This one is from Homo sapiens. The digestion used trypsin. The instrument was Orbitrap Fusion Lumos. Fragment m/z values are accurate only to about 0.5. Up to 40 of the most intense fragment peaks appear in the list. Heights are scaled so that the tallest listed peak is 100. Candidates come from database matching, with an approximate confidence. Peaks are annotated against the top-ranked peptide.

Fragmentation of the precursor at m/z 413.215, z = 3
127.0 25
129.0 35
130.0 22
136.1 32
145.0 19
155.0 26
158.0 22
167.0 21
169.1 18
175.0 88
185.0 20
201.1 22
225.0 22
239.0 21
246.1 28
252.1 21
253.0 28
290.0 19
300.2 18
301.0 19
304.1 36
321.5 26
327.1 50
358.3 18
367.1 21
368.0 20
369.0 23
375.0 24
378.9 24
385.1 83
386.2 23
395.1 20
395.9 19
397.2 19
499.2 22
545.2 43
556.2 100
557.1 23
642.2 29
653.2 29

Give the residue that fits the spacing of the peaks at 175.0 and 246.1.
They sit 71.1 apart, and that matches alanine (A) (residue mass 71.0).

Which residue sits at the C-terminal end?
Arginine, symbol R.

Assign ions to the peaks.
y1	175.0
y2	246.1
y3	375.0
y5	545.2
b2	252.1
b3²⁺	155.0
y1-NH3	158.0

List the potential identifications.
HNGSLSPGLEAR, 99%

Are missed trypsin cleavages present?
Missed cleavages: none.